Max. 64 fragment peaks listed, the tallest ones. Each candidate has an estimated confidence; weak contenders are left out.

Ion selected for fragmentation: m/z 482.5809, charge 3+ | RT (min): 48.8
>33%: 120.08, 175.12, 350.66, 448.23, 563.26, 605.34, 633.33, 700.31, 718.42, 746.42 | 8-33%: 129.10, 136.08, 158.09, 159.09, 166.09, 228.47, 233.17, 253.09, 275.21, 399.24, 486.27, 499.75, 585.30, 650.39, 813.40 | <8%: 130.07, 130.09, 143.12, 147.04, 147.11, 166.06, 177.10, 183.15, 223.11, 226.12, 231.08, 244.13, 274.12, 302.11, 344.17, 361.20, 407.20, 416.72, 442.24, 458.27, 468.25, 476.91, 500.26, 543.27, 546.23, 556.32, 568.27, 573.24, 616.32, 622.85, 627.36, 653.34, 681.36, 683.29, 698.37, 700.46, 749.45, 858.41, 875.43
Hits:
1. RLESFLHDSWR	near certain
Modifications: none
Elemental formula: C65H96N20O18
Theoretical neutral mass: 1444.7211 Da
Error: -0.2 ppm
Share of listed intensity explained: 73%
Protein: Ribosomal protein uL30-like (RPL7L1, Q6DKI1)
Measured neutral mass: 1444.721 Da
Order not fixed by the main ion series: R1-E3
Peaks accounted for: 120.08 is imm(F), 563.26 is y4, 633.33 is b5, 718.42 is a6, 746.42 is b6, 700.31 is y5, 448.23 is y3, 350.66 is y5++, 605.34 is a5, 175.12 is y1, 486.27 is b4, 159.09 is imm(W), 253.09 is int. HD, 499.75 is b8++, 813.40 is y6, 399.24 is b3, 158.09 is y1-NH3, 407.20 is y6++, 616.32 is b5-NH3, 458.27 is a4, 274.12 is int. SW, 468.25 is b4-H2O, 442.24 is b7++, 344.17 is y2-NH3, 361.20 is y2, 546.23 is y4-NH3, 543.27 is b9++, 683.29 is y5-NH3, 476.91 is p-NH3+++

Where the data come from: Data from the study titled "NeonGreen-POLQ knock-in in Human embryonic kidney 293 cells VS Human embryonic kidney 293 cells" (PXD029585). Species of origin: Homo sapiens. Sample details: strain: HEK-293T; material: nuclear extract; extract: mNeonGreen-Trap immunoprecipitation. enzyme=trypsin. Run on Orbitrap Exploris 480, fragmented with HCD.